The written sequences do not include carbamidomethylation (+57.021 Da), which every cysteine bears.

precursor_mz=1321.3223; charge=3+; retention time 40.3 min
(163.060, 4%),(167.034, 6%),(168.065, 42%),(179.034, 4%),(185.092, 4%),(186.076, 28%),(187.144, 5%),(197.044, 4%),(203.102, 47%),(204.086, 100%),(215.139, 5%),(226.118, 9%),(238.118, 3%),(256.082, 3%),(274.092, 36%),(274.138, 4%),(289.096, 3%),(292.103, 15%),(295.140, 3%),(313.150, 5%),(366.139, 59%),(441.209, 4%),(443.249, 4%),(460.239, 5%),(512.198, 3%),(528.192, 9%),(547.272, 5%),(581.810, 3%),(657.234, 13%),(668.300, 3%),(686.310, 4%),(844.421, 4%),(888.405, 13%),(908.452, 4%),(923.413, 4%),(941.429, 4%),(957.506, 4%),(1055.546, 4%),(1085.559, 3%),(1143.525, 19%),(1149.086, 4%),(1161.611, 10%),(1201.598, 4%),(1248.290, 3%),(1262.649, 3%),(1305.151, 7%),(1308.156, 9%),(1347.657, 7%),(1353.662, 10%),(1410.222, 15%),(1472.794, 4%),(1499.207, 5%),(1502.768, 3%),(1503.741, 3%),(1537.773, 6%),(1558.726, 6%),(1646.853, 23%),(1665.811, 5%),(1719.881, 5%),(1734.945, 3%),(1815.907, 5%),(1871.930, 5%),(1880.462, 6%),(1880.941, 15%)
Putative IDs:
#1 TLLDLCQIQDFPSQRPPVSTPSQPLPSAPQSQSSAPS: 0.90
Mods: only the fixed ones | Molecular formula: C171H273N47O59S | Backbone bonds with an ion: 13 of 36 | Precursor neutral mass: 3960.945 Da | Order taken from the database: T1-L2, L3-D4, L5-Q7, D10-F11, P12-R15, P16-T20, P21-Q23, P24-L25, P26-A28, P29-S34, P36-S37
Annotation:
y2+	203.102
y3+	274.138
y9+	888.405
y12+	1143.525
y14+	1353.662
y17+	1665.811
y26++	1308.156
b2+	215.139
b4+	443.249
b7+	844.421
b8+	957.506
b9+	1085.559
b11+	1347.657
b15+	1815.907
b15++	908.452
b20++	1149.086
b23++	1305.151
b25++	1410.222
b28++	1537.773
y2-H2O+	185.092
y10-H2O+	941.429
b35-NH3++	1871.930
a2+	187.144
internal PSQ-H2O	295.140
internal PSQ	313.150
internal PQSQ	441.209

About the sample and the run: Digestion was done with trypsin. Fragmentation | HCD.